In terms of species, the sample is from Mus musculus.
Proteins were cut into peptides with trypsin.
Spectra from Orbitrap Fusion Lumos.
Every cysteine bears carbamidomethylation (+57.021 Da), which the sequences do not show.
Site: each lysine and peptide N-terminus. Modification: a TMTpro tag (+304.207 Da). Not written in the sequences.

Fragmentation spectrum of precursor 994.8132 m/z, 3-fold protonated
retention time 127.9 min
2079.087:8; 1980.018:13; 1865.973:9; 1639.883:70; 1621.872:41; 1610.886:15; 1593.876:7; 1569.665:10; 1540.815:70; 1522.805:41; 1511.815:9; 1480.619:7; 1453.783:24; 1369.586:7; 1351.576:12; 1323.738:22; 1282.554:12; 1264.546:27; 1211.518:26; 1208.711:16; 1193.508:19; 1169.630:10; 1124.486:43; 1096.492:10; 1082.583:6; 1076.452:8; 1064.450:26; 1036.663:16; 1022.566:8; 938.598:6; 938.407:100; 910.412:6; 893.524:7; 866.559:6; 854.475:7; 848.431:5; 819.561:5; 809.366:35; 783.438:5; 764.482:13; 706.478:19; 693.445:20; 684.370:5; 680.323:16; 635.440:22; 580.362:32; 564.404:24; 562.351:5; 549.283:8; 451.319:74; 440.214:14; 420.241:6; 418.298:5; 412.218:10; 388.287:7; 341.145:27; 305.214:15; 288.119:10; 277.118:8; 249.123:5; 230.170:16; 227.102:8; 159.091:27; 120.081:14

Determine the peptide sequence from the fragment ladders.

Converting the precursor at m/z 994.8132 (3+) to neutral mass gives 2981.418 Da.

y ladder from the C-terminus, baseline water + proton = 19.018:
y1 451.319: +432.301 = K(+304.21)
y2 580.362: +129.043 = E
y3 693.445: +113.083 = L/I
y4 764.482: +71.037 = A
y5 893.524: +129.042 = E
y6 1022.566: +129.042 = E
y7 1169.630: +147.064 = F
Remainder from the last y ion to MH+: 1812.80 = a gap, not read here

Reading from the N-terminal end, the b series starts at a proton (1.007):
b1 420.241: +419.234 = D with the terminal +304.21
b2 549.283: +129.042 = E
b3 680.323: +131.040 = M
b4 809.366: +129.043 = E
b5 938.407: +129.041 = E
b6 1124.486: +186.079 = W
b7 1211.518: +87.032 = S
b8 1282.554: +71.036 = A
b9 1369.586: +87.032 = S
b11 1569.665: +200.079 = tentatively A + E, order unknown

The complement of y 1169.630 lies 244.14 from b 1569.665: tentatively F + P, or L/I + M, order unknown

From these steps alone: DEMEEWSAS[200.079][244.14]FEEALEK. I and L are not distinguished.

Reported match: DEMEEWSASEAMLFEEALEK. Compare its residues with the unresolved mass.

Gap 200.079 -> EA (200.080)
Gap 244.14 -> ML (244.125)
Peptide mass: 2981.417 Da (calculated).

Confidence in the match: high
Matched peaks: 120.081 (F immonium), 159.091 (W immonium), 249.123 (int FE-CO), 277.118 (int FE), 288.119 (int ASE), 305.214 (cleaved tag), 420.241 (b1), 451.319 (y1), 549.283 (b2), 562.351 (y2-H2O), 580.362 (y2), 680.323 (b3), 693.445 (y3), 764.482 (y4), 809.366 (b4), 893.524 (y5), 910.412 (a5), 938.407 (b5), 1022.566 (y6), 1096.492 (a6), 1124.486 (b6), 1169.630 (y7), 1193.508 (b7-H2O), 1211.518 (b7), 1264.546 (b8-H2O), 1282.554 (b8), 1351.576 (b9-H2O), 1369.586 (b9), 1480.619 (b10-H2O), 1569.665 (b11)
Probably mixed in: KEAVGDDESVPENVLNFDDLTADALAALK/4 at m/z 993.79, with 564.404 (y2), 635.440 (y3), 706.478 (y4), 819.561 (y5), 866.559 (b2), 1036.663 (b4), 1208.711 (b6), 1323.738 (b7)